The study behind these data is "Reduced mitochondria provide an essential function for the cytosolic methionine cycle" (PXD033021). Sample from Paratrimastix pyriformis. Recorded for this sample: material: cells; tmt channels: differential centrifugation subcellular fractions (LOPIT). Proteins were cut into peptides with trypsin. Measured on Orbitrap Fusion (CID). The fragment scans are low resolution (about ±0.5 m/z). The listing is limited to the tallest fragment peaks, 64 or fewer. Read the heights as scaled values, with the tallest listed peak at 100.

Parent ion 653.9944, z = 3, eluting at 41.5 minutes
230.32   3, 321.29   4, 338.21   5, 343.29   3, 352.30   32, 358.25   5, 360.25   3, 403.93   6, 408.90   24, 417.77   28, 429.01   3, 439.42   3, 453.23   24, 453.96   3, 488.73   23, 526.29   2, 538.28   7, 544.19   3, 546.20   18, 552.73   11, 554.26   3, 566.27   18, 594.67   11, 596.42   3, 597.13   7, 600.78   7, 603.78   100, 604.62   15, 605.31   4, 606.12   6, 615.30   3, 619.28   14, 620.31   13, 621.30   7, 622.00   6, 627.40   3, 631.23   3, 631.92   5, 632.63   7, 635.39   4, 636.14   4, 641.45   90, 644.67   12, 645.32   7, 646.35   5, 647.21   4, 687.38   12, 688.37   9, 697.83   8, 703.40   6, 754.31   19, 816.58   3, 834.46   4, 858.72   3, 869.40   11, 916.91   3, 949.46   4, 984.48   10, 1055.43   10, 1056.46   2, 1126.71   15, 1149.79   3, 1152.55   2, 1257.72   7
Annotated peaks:
y5 544.19
y6 +P 641.45
y6++ 321.29
y7 +I 754.31
y8 +D 869.40
y9 +D 984.48
y10 +A 1055.43
y11 +A 1126.71
y13++ +HM 697.83
b1 +[TMT6plex]-Q 358.25
b3 +AH 566.27
b4 +H 703.40
b4++ 352.30
b5 +M 834.46
b5++ 417.77
b6++ +A 453.23
b7++ +A 488.73
b8++ +D 546.20
b9++ +D 603.78
y5-H2O 526.29
b9-H2O++ 594.67
a3 538.28
y10 13C 1056.46
Call: [TMT6plex]-QAHHMAADDIPASNPR - firm, 99%
Chemical formula: C79[13C]4H131N26[15N]O26S | Explained intensity: 64% | Bonds covered: 10 of 15 | Protein: Uncharacterized protein (PAPYR_5081, A0ABQ8UQP4) | Order not fixed by the main ion series: A2-H3, A12-R16